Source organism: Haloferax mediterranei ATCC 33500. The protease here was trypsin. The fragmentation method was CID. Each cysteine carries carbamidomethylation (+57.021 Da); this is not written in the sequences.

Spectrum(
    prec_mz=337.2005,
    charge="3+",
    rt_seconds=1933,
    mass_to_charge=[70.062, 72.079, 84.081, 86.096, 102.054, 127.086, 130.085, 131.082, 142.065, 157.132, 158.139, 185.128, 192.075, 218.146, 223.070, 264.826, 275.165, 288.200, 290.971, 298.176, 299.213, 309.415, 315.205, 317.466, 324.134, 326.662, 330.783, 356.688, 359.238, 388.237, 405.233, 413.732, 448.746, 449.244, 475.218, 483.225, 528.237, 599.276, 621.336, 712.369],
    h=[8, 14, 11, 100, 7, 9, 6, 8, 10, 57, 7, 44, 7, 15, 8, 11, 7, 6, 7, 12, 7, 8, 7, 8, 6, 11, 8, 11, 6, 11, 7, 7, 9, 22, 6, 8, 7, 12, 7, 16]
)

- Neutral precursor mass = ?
  The neutral mass is 1008.580 Da, from (m/z − 1.00728) × 3.

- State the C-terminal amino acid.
  K = lysine.

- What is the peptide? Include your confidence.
  1. LALIAHDEK 90%

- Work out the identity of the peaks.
  immonium K-NH3 at 84.081 | immonium L/I at 86.096 | immonium E at 102.054 | y1-NH3 at 130.085 | a2 at 157.132 | b2 at 185.128 | y6++ at 356.688 | y8++ at 448.746 | y4 at 528.237 | y5 at 599.276 | y6 at 712.369

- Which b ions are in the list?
  b2.